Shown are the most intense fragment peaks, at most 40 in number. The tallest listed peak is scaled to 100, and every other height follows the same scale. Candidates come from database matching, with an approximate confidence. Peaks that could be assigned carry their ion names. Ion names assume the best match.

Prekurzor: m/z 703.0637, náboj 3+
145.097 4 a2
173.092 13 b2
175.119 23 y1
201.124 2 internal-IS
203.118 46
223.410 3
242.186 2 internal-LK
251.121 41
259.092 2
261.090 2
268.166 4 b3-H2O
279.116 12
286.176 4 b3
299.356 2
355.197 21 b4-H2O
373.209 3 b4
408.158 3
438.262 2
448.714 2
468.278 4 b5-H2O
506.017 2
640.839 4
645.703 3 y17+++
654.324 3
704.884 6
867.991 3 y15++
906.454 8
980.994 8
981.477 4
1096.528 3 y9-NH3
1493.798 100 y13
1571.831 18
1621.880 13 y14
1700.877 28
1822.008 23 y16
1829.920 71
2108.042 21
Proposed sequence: TAISLKPAVLPNTFGRHER
ID confidence: 0.90
Molecular formula: C94H155N29O26; Mass error: -0.3 ppm; Intensity explained: 44%; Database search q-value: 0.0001; Source protein: Small ribosomal subunit protein uS7 (rps7, A0A060HG35); Observed mass: 2106.169 Da

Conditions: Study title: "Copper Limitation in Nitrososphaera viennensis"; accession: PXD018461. The sample is from Nitrososphaera viennensis EN76. Proteins were cut into peptides with trypsin. Note that the instrument was Q Exactive Plus. Note that fragments of known charge are reported as if singly charged.